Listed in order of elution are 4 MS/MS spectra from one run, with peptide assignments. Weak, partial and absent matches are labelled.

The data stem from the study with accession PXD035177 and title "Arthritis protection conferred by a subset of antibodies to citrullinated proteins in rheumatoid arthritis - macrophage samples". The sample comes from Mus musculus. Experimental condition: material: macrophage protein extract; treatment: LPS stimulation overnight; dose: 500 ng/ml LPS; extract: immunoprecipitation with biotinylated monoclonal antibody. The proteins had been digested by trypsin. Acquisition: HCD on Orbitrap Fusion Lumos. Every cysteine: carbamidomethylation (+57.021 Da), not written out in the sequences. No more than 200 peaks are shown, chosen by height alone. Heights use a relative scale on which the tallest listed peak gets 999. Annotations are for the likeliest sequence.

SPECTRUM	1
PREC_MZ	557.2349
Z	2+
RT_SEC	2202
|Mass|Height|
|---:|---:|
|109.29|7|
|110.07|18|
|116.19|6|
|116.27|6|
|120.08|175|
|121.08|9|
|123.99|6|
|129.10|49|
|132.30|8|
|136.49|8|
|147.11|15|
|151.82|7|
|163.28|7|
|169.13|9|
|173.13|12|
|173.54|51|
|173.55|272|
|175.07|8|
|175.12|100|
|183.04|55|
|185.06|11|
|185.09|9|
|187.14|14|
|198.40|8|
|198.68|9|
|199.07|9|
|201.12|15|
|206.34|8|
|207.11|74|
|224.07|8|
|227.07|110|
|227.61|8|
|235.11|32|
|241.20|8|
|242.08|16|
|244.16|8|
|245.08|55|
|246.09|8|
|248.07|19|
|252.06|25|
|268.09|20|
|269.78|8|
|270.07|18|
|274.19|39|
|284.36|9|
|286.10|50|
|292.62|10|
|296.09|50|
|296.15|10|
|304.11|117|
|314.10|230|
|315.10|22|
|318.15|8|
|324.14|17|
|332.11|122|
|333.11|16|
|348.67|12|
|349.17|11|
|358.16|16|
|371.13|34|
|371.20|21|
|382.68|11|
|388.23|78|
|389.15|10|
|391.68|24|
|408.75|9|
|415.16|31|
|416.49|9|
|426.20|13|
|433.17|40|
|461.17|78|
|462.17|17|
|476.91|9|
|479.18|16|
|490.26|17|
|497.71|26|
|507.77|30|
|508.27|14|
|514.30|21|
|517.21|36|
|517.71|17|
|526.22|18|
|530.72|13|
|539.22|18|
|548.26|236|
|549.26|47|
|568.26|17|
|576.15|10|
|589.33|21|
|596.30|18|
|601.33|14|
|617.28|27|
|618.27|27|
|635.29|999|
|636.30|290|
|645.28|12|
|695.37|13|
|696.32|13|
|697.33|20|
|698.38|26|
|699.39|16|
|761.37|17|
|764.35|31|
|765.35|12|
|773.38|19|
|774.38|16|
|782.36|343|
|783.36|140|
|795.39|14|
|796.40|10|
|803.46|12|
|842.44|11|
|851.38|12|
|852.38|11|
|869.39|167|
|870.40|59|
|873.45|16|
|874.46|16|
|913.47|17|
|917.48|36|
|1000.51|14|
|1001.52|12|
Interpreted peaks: 175.12: y1 | 274.19: y2 | 388.23: y3 | 548.26: y4 | 635.29: y5 | 318.15: y5^2+ | 782.36: y6 | 391.68: y6^2+ | 869.39: y7 | 245.08: b2 | 332.11: b3 | 479.18: b4 | 371.20: y3-NH3 | 617.28: y5-H2O | 618.27: y5-NH3 | 764.35: y6-H2O | 382.68: y6-H2O^2+ | 851.38: y7-H2O | 426.20: y7-H2O^2+ | 227.07: b2-H2O | 314.10: b3-H2O | 461.17: b4-H2O | 304.11: a3 | 207.11: internal-SF-CO | 235.11: internal-SF | 248.07: internal-SC | 120.08: imm F | 121.08: imm F isotope | 315.10: b3-H2O isotope | 333.11: b3 isotope | 462.17: b4-H2O isotope | 549.26: y4 isotope | 636.30: y5 isotope | 765.35: y6-H2O isotope | 783.36: y6 isotope | 852.38: y7-H2O isotope | 870.40: y7 isotope
Proposed peptide: (fo)-TDSFSCNVR [favoured] or T(fo)DSFSCNVR [outside chance]
Too few site-determining ions to place the modification firmly.

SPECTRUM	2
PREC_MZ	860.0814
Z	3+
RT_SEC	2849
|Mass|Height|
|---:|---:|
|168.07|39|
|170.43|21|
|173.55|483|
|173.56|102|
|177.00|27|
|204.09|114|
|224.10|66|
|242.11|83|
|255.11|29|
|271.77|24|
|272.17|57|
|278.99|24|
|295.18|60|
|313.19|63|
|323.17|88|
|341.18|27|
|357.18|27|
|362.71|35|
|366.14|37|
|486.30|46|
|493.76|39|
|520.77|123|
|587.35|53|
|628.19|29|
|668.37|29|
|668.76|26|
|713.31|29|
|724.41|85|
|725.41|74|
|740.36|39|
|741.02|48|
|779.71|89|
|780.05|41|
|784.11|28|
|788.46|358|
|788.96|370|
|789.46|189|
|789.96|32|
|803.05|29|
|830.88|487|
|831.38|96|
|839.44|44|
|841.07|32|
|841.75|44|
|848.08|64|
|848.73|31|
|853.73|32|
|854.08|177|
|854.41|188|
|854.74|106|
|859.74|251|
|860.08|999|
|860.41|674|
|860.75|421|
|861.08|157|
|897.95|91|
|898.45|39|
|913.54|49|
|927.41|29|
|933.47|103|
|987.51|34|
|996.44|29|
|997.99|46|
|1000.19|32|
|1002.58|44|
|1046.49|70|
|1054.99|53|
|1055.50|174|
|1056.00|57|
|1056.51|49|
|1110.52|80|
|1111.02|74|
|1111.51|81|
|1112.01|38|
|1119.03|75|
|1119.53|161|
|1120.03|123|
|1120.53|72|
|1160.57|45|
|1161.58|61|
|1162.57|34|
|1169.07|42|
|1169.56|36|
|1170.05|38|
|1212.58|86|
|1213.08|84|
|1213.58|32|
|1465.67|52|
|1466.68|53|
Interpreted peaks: 272.17: y2 | 486.30: y4 | 587.35: y5 | 724.41: y6 | 362.71: y6^2+ | 839.44: y7 | 493.76: y8^2+ | 1160.57: y10 | 1465.67: y13 | 1054.99: y19^2+ | 1119.03: y20^2+ | 242.11: b3 | 341.18: b4 | 713.31: b7 | 927.41: b18^2+ | 1046.49: y19-NH3^2+ | 1110.52: y20-NH3^2+ | 224.10: b3-H2O | 323.17: b4-H2O | 313.19: a4 | 854.08: prec-NH3^3+ | 859.74: prec^3+ | 725.41: y6 isotope | 854.41: prec-NH3^3+ isotope | 854.74: prec-NH3^3+ 2nd isotope | 860.08: prec^3+ isotope | 860.41: prec^3+ 2nd isotope | 860.75: prec^3+ 3rd isotope | 1055.50: y19^2+ isotope | 1056.00: y19^2+ 2nd isotope | 1056.51: y19^2+ 3rd isotope | 1111.02: y20-NH3^2+ isotope | 1119.53: y20^2+ isotope | 1120.03: y20^2+ 2nd isotope | 1120.53: y20^2+ 3rd isotope | 1161.58: y10 isotope | 1466.68: y13 isotope
Proposed peptide: GPSVQDEASKLSSMSSFDHTTLPR with an M+1 precursor [secure]
PTMs: none | Elemental formula: C108H173N31O40S | Share of listed intensity explained: 53% | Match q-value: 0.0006 | Species: Mus musculus | Order taken from the database: G1-S3, D6-E7, A8-L11, S12-M14, T21-L22, P23-R24

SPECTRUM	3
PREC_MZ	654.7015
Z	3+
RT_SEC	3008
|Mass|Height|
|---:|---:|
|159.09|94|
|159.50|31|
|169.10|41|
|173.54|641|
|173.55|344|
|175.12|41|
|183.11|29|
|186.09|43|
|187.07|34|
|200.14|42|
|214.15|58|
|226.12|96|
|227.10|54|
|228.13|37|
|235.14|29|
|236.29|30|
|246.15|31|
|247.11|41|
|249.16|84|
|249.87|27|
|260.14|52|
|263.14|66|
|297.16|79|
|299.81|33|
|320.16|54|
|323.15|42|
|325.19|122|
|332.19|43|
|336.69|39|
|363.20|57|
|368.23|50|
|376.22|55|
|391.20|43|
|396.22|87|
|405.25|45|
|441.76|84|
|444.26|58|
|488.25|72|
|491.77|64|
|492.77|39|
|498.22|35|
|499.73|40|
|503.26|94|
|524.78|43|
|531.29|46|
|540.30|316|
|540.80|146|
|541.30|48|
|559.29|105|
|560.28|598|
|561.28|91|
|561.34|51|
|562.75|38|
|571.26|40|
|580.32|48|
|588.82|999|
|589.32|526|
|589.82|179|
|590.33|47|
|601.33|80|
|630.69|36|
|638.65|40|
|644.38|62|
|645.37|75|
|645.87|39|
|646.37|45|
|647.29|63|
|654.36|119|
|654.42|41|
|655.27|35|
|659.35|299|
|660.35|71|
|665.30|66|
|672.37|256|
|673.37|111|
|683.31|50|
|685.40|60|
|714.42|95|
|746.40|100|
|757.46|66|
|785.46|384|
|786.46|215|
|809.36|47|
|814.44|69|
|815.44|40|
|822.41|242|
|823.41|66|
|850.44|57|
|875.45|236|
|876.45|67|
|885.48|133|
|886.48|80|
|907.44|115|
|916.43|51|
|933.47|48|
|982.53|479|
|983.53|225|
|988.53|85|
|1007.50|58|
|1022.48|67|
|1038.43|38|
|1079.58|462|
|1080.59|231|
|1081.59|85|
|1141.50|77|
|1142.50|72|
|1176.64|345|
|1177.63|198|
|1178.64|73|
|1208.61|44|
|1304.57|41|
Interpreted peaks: -
Proposed peptide: no reliable match

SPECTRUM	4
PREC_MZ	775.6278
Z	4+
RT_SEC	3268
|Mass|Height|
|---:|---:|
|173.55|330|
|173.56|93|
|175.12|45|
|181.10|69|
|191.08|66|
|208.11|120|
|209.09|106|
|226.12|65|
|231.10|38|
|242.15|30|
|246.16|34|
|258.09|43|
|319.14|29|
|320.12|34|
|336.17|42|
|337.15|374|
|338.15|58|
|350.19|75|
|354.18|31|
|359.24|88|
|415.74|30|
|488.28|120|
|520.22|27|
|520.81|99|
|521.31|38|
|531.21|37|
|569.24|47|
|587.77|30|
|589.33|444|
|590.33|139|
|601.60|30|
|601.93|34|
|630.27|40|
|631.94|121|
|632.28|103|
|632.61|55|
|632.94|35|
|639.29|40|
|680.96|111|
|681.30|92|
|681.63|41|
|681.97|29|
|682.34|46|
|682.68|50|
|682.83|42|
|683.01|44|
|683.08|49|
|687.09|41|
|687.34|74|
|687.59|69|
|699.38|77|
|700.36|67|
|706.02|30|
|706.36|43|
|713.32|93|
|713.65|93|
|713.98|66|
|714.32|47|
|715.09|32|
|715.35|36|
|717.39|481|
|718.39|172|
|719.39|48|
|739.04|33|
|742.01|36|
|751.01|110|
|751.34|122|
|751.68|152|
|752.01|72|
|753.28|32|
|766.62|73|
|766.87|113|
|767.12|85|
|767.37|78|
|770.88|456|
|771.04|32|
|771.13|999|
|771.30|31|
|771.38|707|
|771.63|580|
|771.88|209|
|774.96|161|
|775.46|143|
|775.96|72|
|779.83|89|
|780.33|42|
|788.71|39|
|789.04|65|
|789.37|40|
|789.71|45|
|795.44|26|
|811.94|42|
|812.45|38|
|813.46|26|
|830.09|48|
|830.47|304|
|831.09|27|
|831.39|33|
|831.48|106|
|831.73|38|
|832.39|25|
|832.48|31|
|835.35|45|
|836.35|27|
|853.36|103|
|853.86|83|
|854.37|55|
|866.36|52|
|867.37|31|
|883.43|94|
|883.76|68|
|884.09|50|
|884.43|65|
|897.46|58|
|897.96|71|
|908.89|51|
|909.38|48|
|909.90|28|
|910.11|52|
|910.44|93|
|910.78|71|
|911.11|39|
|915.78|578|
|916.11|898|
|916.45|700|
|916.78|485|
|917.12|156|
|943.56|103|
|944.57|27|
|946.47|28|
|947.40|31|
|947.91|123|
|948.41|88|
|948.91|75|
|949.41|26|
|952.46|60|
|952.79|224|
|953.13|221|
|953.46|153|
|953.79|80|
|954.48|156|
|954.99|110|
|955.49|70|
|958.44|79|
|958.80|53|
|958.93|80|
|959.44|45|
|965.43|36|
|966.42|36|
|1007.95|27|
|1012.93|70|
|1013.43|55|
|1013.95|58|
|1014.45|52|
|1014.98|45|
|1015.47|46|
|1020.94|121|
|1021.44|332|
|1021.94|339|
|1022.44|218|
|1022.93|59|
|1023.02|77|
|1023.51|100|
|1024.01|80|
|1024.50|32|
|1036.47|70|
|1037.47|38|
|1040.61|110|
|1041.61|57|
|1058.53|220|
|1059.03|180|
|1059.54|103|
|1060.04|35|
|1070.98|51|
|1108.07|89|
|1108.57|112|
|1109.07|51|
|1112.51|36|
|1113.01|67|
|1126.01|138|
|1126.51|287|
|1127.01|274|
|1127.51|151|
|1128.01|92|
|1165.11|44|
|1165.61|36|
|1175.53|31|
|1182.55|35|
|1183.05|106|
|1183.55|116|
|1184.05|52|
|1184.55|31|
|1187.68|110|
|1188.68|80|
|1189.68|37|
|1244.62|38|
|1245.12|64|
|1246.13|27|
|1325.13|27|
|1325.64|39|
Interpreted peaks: 175.12: y1 | 246.16: y2 | 359.24: y3 | 488.28: y4 | 589.33: y5 | 717.39: y6 | 830.47: y7 | 415.74: y7^2+ | 943.56: y8 | 1040.61: y9 | 520.81: y9^2+ | 1187.68: y10 | 897.46: y15^2+ | 954.48: y16^2+ | 1023.02: y17^2+ | 682.34: y17^3+ | 1058.53: y18^2+ | 706.02: y18^3+ | 1108.07: y19^2+ | 739.04: y19^3+ | 1244.62: y21^2+ | 830.09: y21^3+ | 883.43: y22^3+ | 915.78: y23^3+ | 687.09: y23^4+ | 226.12: b2 | 354.18: b3 | 771.30: b6 | 699.38: y6-H2O | 700.36: y6-NH3 | 350.19: y6-H2O^2+ | 208.11: b2-H2O | 209.09: b2-NH3 | 336.17: b3-H2O | 337.15: b3-NH3 | 753.28: b6-H2O | 866.36: b7-H2O | 965.43: b8-H2O | 966.42: b8-NH3 | 1036.47: b9-H2O | 587.77: b10-NH3^2+ | 947.40: b16-H2O^2+ | 947.91: b16-NH3^2+ | 1020.94: b17-H2O^2+ | 1021.44: b17-NH3^2+ | 1126.01: b19-H2O^2+ | 1126.51: b19-NH3^2+ | 1182.55: b20-H2O^2+ | 1183.05: b20-NH3^2+ | 770.88: prec-H2O^4+ | 771.13: prec-NH3^4+ | 231.10: internal-TE | 242.15: internal-LQ | 258.09: internal-PC | 531.21: internal-PCCL | 630.27: internal-PCCLV | 338.15: b3-NH3 isotope | 521.31: y9^2+ isotope | 590.33: y5 isotope | 682.68: y17^3+ isotope | 683.01: y17^3+ 2nd isotope | 687.34: y23^4+ isotope | 687.59: y23^4+ 2nd isotope | 706.36: y18^3+ isotope | 718.39: y6 isotope | 719.39: y6 2nd isotope | 771.38: prec-NH3^4+ isotope | 771.63: prec-NH3^4+ 2nd isotope | 771.88: prec-NH3^4+ 3rd isotope | 831.48: y7 isotope | 832.48: y7 2nd isotope | 867.37: b7-H2O isotope | 883.76: y22^3+ isotope | 884.09: y22^3+ 2nd isotope | 884.43: y22^3+ 3rd isotope | 897.96: y15^2+ isotope | 916.11: y23^3+ isotope | 916.45: y23^3+ 2nd isotope | 916.78: y23^3+ 3rd isotope | 944.57: y8 isotope | 948.41: b16-NH3^2+ isotope | 948.91: b16-NH3^2+ 2nd isotope | 949.41: b16-NH3^2+ 3rd isotope | 954.99: y16^2+ isotope | 955.49: y16^2+ 2nd isotope | 1021.94: b17-NH3^2+ isotope | 1022.44: b17-NH3^2+ 2nd isotope | 1023.51: y17^2+ isotope | 1024.01: y17^2+ 2nd isotope | 1037.47: b9-H2O isotope | 1041.61: y9 isotope | 1059.03: y18^2+ isotope | 1059.54: y18^2+ 2nd isotope | 1060.04: y18^2+ 3rd isotope | 1108.57: y19^2+ isotope | 1109.07: y19^2+ 2nd isotope | 1127.01: b19-NH3^2+ isotope | 1127.51: b19-NH3^2+ 2nd isotope | 1128.01: b19-NH3^2+ 3rd isotope | 1183.55: b20-NH3^2+ isotope | 1184.05: b20-NH3^2+ 2nd isotope | 1184.55: b20-NH3^2+ 3rd isotope | 1188.68: y10 isotope | 1189.68: y10 2nd isotope | 1245.12: y21^2+ isotope
Proposed peptide: QPQPCCLVAHNGDRYDFPLLQTELAR with an M+1 precursor [secure]
PTMs: only the fixed ones | Elemental formula: C134H208N40O41S2 | Share of listed intensity explained: 70% | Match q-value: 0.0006 | Species: Mus musculus | Order taken from the database: Q1-P2, G12-D16